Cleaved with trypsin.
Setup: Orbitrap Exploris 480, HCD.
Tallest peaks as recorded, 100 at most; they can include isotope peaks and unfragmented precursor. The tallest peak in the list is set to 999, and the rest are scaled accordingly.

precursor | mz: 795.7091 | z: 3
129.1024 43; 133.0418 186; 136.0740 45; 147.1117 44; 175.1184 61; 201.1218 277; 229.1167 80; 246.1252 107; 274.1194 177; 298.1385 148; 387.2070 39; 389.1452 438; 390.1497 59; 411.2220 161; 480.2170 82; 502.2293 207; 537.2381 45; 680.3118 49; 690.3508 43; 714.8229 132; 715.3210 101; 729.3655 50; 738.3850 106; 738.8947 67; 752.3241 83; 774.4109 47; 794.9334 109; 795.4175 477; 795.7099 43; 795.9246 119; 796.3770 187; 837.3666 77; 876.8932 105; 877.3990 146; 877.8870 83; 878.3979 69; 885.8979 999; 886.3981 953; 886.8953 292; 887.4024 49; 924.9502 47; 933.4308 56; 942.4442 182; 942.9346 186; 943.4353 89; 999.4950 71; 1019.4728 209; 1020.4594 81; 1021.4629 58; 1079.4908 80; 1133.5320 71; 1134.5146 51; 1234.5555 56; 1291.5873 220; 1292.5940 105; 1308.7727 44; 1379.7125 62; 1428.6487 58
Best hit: DIC[Carbamidomethyl]LIPSSAHGTNPATANMAGMR (99%)
Modified residues: carbamidomethylation on C3; Molecular formula: C97H161N31O33S3; Calculated mass: 2384.1035 Da; Error: +0.8 ppm; Bonds covered: 11 of 22; Neutral mass: 2384.105 Da; Order not shown by the fragments: D1-I2, S7-A9, P14-M22
Marked peaks: immonium C(cam) = 133.0418, y1 = 175.1184, a2 = 201.1218, b2 = 229.1167, internal-IC[Carbamidomethyl]-CO = 246.1252, internal-IC[Carbamidomethyl] = 274.1194, internal-IC[Carbamidomethyl]L = 387.2070, b3 = 389.1452, b3 isotope = 390.1497, internal-PSSAH = 480.2170, b4 = 502.2293, internal-PSSAHG = 537.2381, y14^2+ = 714.8229, y14^2+ isotope = 715.3210, y17^2+ = 837.3666, y18-H2O^2+ = 876.8932, y18-NH3^2+ = 877.3990, y18^2+ = 885.8979, y18^2+ isotope = 886.3981, y18^2+ 2nd isotope = 886.8953, y18^2+ 3rd isotope = 887.4024, y19-H2O^2+ = 933.4308, y19^2+ = 942.4442, y10 = 1019.4728, y11 = 1133.5320, y12 = 1234.5555, y13 = 1291.5873, y13 isotope = 1292.5940, y14 = 1428.6487